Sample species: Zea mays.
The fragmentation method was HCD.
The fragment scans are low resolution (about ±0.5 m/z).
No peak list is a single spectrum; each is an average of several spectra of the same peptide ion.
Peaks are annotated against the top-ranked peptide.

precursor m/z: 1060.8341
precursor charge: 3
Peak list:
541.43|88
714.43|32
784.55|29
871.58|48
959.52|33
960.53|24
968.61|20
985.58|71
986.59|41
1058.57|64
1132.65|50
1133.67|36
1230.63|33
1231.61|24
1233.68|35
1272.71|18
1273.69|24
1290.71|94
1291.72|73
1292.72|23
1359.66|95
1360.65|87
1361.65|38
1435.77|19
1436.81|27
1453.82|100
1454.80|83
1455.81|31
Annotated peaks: 541.43: y5, 784.55: y7, 871.58: y8, 985.58: y9, 1132.65: y10, 1233.68: y11, 1290.71: y12, 1453.82: y13, 714.43: b6, 959.52: b8, 1058.57: b9, 1230.63: b11, 1359.66: b12, 968.61: y9-NH3, 1272.71: y12-H2O, 1273.69: y12-NH3, 1435.77: y13-H2O, 1436.81: y13-NH3, 960.53: b8 isotope, 986.59: y9 isotope, 1133.67: y10 isotope, 1231.61: b11 isotope, 1291.72: y12 isotope, 1360.65: b12 isotope, 1454.80: y13 isotope
First choice: AMVHFQMNVGDEPATVYGTFNSENPGIVR (0.90)
Molecular formula: C139H210N38O44S2
Cleavages seen: 13 of 28
Stretches of unproven order: A1-Q6, M7-N8, G10-D11, P13-V16, E23-N24, P25-R29